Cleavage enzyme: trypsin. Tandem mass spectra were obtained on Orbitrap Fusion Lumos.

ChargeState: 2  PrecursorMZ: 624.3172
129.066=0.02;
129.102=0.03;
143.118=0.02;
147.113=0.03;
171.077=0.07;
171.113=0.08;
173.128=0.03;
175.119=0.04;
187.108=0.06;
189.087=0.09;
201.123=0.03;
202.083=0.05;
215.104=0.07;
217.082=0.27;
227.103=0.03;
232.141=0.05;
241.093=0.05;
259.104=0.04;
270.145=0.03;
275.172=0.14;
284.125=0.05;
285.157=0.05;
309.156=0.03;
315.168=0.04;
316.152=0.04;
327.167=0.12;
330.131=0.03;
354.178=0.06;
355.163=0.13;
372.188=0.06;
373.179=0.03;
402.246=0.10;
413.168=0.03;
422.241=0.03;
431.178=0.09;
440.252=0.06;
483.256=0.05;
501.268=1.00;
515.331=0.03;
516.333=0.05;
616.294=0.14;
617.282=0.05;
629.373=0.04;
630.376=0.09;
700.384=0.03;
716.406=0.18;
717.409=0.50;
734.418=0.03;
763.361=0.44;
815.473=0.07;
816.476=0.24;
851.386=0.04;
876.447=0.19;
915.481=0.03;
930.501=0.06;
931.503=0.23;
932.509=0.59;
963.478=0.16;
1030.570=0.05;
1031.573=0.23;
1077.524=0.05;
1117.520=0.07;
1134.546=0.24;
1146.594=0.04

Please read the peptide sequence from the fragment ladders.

Precursor neutral mass is 1246.620 Da (m/z 624.3172, charge state 2+).

y fragments, read from the C-terminus, starting with one water and one proton (19.018):
y1 147.113: +128.095 = K
y(n) 275.172: +128.059 = a gap that may be Q, or A + G (this step gives no order)
y(n) 501.268: +226.096 = a gap that may be E + P (this step gives no order)
y(n) 616.294: +115.026 = D
y(n) 763.361: +147.067 = F
y(n) 876.447: +113.086 = L/I
y(n) 963.478: +87.031 = S
y(n) 1077.524: +114.046 = N
y(n) 1134.546: +57.022 = G
Last y ion to MH+: 113.08 = L/I

b fragments, read from the N-terminus, starting with one proton (1.007):
b2 171.113: +170.106 = a gap that may be A + V, or G + L/I (this step gives no order)
b3 285.157: +114.044 = N
b4 372.188: +87.031 = S

Reading, N- to C-terminus: LGNSLFD<gap 226.096><gap 128.059>K (unresolved stretches are given as masses). L is written for L/I.

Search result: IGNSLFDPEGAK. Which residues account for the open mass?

- PE: calculated 226.095, observed 226.096
- GA: calculated 128.059, observed 128.059
Its calculated mass is 1246.619 Da, and the precursor gives 1246.620.

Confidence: 99%
Ion assignments: y1 147.113, y3 275.172, y5 501.268, y6 616.294, y7 763.361, y8 876.447, y9 963.478, y10 1077.524, y11 1134.546, b2 171.113, b3 285.157, b4 372.188, y1-H2O 129.102, y2-NH3 201.123, y5-H2O 483.256, y7-H2O^2 373.179, y11-NH3 1117.520, b4-H2O 354.178, b4-NH3 355.163, a2 143.118, internal-GA 129.066, internal-NS 202.083, internal-PE 227.103, internal-GNS-H2O 241.093, internal-GNS 259.104, internal-PEG 284.125, internal-NSL 315.168
Another precursor seems to contribute: TDVDVSNLGIGR, 2+, precursor 623.33. Ions: y1 175.119, b2 217.082, y2 232.141, b3 316.152, y4 402.246, b4 431.178, y5 515.331, b6 617.282, y6 629.373, y7 716.406, y8 815.473, y9 930.501